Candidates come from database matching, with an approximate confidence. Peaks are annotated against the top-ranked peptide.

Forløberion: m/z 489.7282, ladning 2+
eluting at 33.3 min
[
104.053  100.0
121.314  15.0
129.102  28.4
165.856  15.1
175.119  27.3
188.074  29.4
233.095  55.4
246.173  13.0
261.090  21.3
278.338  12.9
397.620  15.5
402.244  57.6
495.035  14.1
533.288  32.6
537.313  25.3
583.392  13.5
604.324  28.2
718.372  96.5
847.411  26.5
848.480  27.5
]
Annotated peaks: y1 (175.119), y4 (402.244), y5 (533.288), y6 (604.324), y7 (718.372), y8 (847.411), b2 (261.090), a2 (233.095), M immonium (104.053)
Match: MENAMGLGR (99%)
Molecular formula: C38H67N13O13S2
Monoisotopic mass: 977.4423 Da
Mass error: -0.4 ppm
Share of listed intensity explained: 68%
From protein: Tryptophan--tRNA ligase (trpS, A0AAP4DJ79)
Taxon: Bacillus amyloliquefaciens
Observed mass: 977.442 Da
Order taken from the database: G6-G8

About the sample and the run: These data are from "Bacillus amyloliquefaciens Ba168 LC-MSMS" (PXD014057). Origin (species): Bacillus amyloliquefaciens. Shotgun proteomic profiling of the secreted proteins of the biocontrol strain Bacillus amyloliquefaciens Ba168 to identify antimicrobial proteins active against apple blue mold (Penicillium expansum). A single culture supernatant protein sample was analysed; no comparative groups. Recorded for this sample: strain: Ba168 (CGMCC 6462); material: culture supernatant proteins; medium: inorganic nitrogen medium (glucose, ammonium sulfate); time: 72 h; extract: ammonium sulfate precipitate, tryptic digest. The sample was digested using trypsin. Data were collected on Q Exactive.